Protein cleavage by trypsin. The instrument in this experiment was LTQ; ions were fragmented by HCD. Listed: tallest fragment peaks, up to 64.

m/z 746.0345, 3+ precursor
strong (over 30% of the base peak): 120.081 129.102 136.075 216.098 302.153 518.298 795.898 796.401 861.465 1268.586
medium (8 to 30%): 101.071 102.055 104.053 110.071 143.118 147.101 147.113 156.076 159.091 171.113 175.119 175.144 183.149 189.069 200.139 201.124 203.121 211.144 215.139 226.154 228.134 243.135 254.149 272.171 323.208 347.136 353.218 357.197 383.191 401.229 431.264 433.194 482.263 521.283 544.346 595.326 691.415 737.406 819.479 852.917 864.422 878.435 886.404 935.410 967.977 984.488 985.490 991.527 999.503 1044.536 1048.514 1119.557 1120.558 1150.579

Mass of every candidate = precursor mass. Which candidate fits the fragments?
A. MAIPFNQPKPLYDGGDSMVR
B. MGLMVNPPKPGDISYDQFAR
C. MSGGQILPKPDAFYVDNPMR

Choice B (MGLMVNPPKPGDISYDQFAR).

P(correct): 99%
Ion assignments:
imm Q: 101.071
imm M: 104.053
imm F: 120.081
imm Y: 136.075
y1: 175.119
b2: 189.069
b3: 302.153
PPK internal: 323.208
PGDI internal: 383.191
b4: 433.194
y4: 521.283
y14 2+: 795.898
y14 2+ 13C: 796.401
y15 2+: 852.917
y7: 886.404
y17 2+: 967.977
y11: 1268.586